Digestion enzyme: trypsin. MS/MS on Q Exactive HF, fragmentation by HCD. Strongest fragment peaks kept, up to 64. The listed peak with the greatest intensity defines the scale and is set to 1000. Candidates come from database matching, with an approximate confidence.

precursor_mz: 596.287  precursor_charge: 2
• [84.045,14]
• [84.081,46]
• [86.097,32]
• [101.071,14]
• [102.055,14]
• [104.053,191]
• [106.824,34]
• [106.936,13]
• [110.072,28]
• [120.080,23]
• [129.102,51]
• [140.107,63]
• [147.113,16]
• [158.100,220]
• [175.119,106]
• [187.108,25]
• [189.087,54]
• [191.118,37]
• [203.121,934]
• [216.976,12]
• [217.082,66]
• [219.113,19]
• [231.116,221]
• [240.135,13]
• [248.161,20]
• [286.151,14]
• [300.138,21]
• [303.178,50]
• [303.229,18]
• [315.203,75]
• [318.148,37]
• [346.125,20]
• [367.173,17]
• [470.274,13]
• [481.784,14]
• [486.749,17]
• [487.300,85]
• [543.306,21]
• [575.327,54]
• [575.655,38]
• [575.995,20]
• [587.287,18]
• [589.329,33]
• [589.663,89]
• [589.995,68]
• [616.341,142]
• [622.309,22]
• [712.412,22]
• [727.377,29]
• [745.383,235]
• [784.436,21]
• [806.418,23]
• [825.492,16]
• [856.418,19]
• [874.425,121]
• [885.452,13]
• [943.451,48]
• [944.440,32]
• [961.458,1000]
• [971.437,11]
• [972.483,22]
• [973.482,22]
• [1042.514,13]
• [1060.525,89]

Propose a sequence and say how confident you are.
MVSEEEK[Propionyl]QR
Posterior probability: 0.90

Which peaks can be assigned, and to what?
m/z 84.045: immonium E-H2O
m/z 101.071: immonium Q
m/z 102.055: immonium E
m/z 104.053: immonium M
m/z 175.119: y1+
m/z 187.108: VS internal
m/z 189.087: SE-CO internal
m/z 203.121: a2+
m/z 217.082: SE internal
m/z 231.116: b2+
m/z 286.151: y2-NH3+
m/z 300.138: b3-H2O+
m/z 303.178: y2+
m/z 318.148: b3+
m/z 346.125: SEE internal
m/z 470.274: y3-NH3+
m/z 487.300: y3+
m/z 587.287: precursor-H2O++
m/z 616.341: y4+
m/z 727.377: y5-H2O+
m/z 745.383: y5+
m/z 856.418: y6-H2O+
m/z 874.425: y6+
m/z 943.451: y7-H2O+
m/z 944.440: y7-NH3+
m/z 961.458: y7+
m/z 1042.514: y8-H2O+
m/z 1060.525: y8+